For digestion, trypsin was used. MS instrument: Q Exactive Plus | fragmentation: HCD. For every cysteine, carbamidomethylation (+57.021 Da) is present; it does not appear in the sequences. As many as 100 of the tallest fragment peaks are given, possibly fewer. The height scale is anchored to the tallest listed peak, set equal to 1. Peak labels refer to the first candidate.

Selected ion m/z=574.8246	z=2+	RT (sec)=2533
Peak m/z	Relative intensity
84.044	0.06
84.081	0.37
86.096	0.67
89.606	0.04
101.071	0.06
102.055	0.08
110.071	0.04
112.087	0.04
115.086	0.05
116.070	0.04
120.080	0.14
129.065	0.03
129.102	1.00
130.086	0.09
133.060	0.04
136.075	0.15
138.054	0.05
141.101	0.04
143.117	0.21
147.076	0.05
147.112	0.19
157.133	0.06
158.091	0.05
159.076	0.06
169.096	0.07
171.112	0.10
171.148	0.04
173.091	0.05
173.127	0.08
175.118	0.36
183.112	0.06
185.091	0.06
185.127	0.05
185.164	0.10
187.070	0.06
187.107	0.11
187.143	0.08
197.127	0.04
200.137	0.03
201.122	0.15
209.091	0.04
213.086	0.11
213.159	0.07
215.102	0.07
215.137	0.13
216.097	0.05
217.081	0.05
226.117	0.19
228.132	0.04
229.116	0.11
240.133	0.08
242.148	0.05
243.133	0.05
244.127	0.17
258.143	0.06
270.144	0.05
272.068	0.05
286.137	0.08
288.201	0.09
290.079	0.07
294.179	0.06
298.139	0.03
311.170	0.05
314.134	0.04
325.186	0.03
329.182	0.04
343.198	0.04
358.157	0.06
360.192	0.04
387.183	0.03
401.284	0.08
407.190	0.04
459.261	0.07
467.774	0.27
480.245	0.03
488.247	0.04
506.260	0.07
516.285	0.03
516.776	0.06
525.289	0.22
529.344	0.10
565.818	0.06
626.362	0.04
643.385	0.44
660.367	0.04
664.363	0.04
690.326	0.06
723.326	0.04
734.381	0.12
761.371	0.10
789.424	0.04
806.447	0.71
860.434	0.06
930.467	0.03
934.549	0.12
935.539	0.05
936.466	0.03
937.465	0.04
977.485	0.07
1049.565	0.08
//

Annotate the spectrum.
175.118 [y1 +R] | 288.201 [y2 +L] | 401.284 [y3 +L] | 529.344 [y4 +Q] | 643.385 [y5 +N] | 806.447 [y6 +Y] | 934.549 [y7 +K] | 467.774 [y7^2] | 1049.565 [y8 +N(+0.98)] | 525.289 [y8^2] | 215.102 [b2 +VN(+0.98)] | 343.198 [b3 +K] | 506.260 [b4 +Y] | 158.091 [y1-NH3] | 626.362 [y5-NH3] | 789.424 [y6-NH3] | 459.261 [y7-NH3^2] | 516.776 [y8-NH3^2] | 325.186 [b3-H2O] | 488.247 [b4-H2O] | 187.107 [a2] | 565.818 [precursor-H2O^2] | 407.190 [int(N(+0.98)KY)] | 84.044 [Imm-Q-NH3] | 84.081 [Imm-K-NH3] | 86.096 [Imm-L/I] | 101.071 [Imm-Q] | 112.087 [Imm-R-NH3] | 136.075 [Imm-Y]

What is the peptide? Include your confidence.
{"VN(+0.98)KYNQLLR": 0.99}

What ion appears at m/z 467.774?
m/z 467.774 is identified as y7^2, representing the last 7 residues (KYNQLLR), charge 2+.

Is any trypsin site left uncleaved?
Count: 1. Location: after K3.

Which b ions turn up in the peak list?
b2, b3 and b4.

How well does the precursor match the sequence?
Calculation gives m/z 574.8248, hence an error of -0.3 ppm.